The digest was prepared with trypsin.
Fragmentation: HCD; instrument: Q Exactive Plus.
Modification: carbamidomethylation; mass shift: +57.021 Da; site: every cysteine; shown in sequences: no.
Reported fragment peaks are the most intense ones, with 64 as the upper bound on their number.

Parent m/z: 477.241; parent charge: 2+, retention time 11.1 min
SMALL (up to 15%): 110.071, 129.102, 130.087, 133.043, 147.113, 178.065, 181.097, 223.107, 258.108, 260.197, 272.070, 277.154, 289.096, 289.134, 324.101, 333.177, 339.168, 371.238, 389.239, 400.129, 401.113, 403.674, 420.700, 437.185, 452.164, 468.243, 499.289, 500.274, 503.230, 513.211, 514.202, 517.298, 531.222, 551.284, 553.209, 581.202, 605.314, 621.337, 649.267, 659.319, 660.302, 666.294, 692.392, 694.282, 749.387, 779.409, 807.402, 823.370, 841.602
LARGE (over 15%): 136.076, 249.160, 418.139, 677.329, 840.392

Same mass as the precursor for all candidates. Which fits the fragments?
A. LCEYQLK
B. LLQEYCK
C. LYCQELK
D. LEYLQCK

C. The b and y ion matches total 5 for A, 3 for B, 11 for C and 3 for D.

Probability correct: 0.99
Ion assignments:
129.102  y1-H2O
130.087  y1-NH3
133.043  C(cam) immonium
136.076  Y immonium
147.113  y1
249.160  a2
258.108  int. QE
260.197  y2
277.154  b2
289.096  int. CQ
324.101  int. YC
339.168  y5++
389.239  y3
400.129  int. CQE-H2O
418.139  int. CQE
420.700  y6++
437.185  b3
499.289  y4-H2O
500.274  y4-NH3
517.298  y4
531.222  int. CQEL
581.202  int. YCQE
659.319  y5-H2O
660.302  y5-NH3
666.294  a5
677.329  y5
694.282  b5
823.370  y6-NH3
840.392  y6